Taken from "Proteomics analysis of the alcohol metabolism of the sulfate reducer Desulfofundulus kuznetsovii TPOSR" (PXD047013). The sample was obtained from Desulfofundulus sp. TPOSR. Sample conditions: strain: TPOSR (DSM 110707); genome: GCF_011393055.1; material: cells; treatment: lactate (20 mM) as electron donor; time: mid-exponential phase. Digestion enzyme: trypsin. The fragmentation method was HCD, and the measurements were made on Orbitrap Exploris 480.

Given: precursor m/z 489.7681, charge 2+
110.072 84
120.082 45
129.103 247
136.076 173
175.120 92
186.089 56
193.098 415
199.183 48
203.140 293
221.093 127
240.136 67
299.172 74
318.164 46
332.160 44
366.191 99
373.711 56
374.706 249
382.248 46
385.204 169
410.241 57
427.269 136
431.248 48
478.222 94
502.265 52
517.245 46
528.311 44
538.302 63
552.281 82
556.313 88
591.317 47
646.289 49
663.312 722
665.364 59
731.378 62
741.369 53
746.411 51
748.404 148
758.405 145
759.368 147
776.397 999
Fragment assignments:
136.076 → imm. Y
186.089 → int(GQ)
193.098 → a2+
203.140 → y2+
221.093 → b2+
299.172 → int(GQL)
332.160 → b6++
427.269 → int(KGQL)
517.245 → b5-H2O+
646.289 → b6-NH3+
663.312 → b6+
748.404 → a7+
759.368 → b7-NH3+
776.397 → b7+
Possible sequences:
- GYEKGQLLA, fairly high
Modifications: none; Precursor mass error: +3.5 ppm; Explained intensity: 61%; Cleavages seen: 3 of 8; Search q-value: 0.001; Neutral mass: 977.522 Da; Specificity: one end was not made by the enzyme; Residues whose order the peaks leave open: G1-Y2, E3-Q6, L8-A9